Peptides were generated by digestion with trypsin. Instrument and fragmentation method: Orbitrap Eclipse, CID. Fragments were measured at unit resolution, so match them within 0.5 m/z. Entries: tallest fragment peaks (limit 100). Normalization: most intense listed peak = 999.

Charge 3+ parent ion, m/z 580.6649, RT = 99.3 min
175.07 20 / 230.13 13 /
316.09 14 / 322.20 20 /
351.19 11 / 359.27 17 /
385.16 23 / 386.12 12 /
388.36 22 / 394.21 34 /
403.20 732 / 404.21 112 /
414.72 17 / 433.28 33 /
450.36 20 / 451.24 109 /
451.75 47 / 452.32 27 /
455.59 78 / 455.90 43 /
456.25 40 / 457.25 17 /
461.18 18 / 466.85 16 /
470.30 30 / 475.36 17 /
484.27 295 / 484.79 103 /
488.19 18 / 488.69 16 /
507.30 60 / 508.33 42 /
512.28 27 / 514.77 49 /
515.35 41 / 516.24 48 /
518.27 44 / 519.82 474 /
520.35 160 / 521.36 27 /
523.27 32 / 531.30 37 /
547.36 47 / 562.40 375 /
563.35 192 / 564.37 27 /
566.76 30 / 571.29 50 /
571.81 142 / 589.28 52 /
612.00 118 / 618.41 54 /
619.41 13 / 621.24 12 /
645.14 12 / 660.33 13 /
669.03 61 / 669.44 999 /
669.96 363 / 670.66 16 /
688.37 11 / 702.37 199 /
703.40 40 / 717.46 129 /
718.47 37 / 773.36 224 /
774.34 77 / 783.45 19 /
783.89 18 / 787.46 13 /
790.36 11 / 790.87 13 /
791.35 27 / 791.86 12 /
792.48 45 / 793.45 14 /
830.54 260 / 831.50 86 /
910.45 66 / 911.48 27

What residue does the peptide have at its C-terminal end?
Arginine (R).

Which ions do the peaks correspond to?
[(175.07, "y1+"), (403.20, "y3+"), (518.27, "y4+"), (589.28, "y5+"), (702.37, "y6+"), (773.36, "y7+"), (910.45, "y8+"), (455.90, "y8++"), (512.28, "y9++"), (547.36, "b2+"), (618.41, "b3+"), (717.46, "b4+"), (830.54, "b5+"), (484.27, "b6++"), (519.82, "b7++"), (612.00, "b9++"), (669.44, "b10++"), (385.16, "y3-H2O+"), (571.29, "y5-H2O+"), (404.21, "y3+ 13C"), (619.41, "b3+ 13C"), (703.40, "y6+ 13C"), (718.47, "b4+ 13C"), (774.34, "y7+ 13C"), (831.50, "b5+ 13C"), (911.48, "y8+ 13C")]

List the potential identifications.
1) [+304.2071]-LEAVLHALADPMR: firm

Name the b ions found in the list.
b2, b3, b4, b5, b6, b7, b9 and b10.

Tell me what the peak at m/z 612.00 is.
Peak m/z 612.00 -> b9++: the first 9 residues (LEAVLHALA), charge 2+.

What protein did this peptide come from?
Transcriptional regulator, ArsR family (KY5_0954c, A0A291Q2Y5), residues 22 to 34.

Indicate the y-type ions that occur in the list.
y1, y3, y4, y5, y6, y7, y8 and y9.